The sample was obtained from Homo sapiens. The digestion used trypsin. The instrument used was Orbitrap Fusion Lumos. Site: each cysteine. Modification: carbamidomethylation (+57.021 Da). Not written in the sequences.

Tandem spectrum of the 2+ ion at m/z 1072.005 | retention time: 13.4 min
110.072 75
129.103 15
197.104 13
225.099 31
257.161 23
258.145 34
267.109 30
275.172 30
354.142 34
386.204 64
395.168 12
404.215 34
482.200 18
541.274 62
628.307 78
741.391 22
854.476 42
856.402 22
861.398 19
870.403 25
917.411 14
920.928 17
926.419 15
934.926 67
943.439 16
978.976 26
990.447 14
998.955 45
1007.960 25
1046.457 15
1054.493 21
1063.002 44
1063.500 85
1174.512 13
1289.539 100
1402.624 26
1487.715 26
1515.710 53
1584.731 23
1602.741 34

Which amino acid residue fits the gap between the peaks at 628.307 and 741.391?
The observed gap, 113.084, agrees with the residue mass of leucine or isoleucine (L/I), 113.084.

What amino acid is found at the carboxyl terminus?
Lysine, i.e. K.

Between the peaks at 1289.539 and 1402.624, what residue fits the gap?
For a gap of 113.085, the match is leucine or isoleucine (L/I), with residue mass 113.084.

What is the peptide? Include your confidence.
GESGQSTNREQDLLSHEQK, probability 0.99

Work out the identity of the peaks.
y2 (275.172); y3 (404.215); y4 (541.274); y5 (628.307); y6 (741.391); y7 (854.476); y17 2+ (978.976); b9 (917.411); b10 (1046.457); b11 (1174.512); b12 (1289.539); b13 (1402.624); b14 (1515.710); b15 (1602.741); b16 2+ (870.403); b17 2+ (934.926); b18 2+ (998.955); y1-H2O (129.103); y2-H2O (257.161); y2-NH3 (258.145); y3-H2O (386.204); b15-H2O (1584.731); b16-H2O 2+ (861.398); b17-NH3 2+ (926.419); b18-NH3 2+ (990.447); a14 (1487.715); precursor-H2O 2+ (1063.002); precursor-NH3 2+ (1063.500); internal SH-CO (197.104); internal SH (225.099); internal HE (267.109); internal SHE (354.142); internal HEQ (395.168); internal SHEQ (482.200); H immonium (110.072)

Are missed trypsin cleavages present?
1 missed, following R9.

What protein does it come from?
Semenogelin-1 (SEMG1, P04279), residues 405 to 423.

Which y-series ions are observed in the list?
y2, y3, y4, y5, y6, y7 and y17.